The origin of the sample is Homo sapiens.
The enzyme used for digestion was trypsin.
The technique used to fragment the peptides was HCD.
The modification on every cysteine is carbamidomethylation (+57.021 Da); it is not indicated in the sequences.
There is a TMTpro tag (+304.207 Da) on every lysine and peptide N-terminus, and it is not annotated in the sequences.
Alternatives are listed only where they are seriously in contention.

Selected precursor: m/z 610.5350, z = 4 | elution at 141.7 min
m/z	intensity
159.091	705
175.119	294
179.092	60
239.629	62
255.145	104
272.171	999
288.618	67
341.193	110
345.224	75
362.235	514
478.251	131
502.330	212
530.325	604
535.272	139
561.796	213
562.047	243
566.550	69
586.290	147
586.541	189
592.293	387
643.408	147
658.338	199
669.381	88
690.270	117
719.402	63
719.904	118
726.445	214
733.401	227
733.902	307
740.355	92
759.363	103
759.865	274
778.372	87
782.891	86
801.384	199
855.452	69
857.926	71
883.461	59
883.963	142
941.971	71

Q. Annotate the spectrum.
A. 175.119 [y1] | 272.171 [y2] | 288.618 [y4++] | 690.270 [y6] | 362.235 [b1] | 530.325 [b3] | 643.408 [b4] | 255.145 [y2-NH3] | 341.193 [y3-H3PO4] | 478.251 [y4-H3PO4] | 239.629 [y4-H3PO4++] | 535.272 [y5-H3PO4] | 592.293 [y6-H3PO4] | 778.372 [y7-H3PO4] | 759.363 [y13-H3PO4++] | 726.445 [b5-H3PO4] | 733.401 [b11-H3PO4++] | 883.461 [b14-H3PO4++] | 502.330 [a3] | 740.355 [internal PIRDEE] | 159.091 [W immonium] | 733.902 [b11-H3PO4++ isotope]

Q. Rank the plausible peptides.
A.
1. GPALT(+79.97)PIRDEEWGGHS(+79.97)PR [0.99]

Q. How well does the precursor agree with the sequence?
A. Expected m/z 610.5349; deviation +0.1 ppm.

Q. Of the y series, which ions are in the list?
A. y1, y2, y4 and y6.

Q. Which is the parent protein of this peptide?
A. Lipolysis-stimulated lipoprotein receptor (LSR, Q86X29), residues 449 to 466.

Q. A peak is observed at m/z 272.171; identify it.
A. The ion at m/z 272.171 is y2, corresponding to the last 2 residues (PR), charge 1+.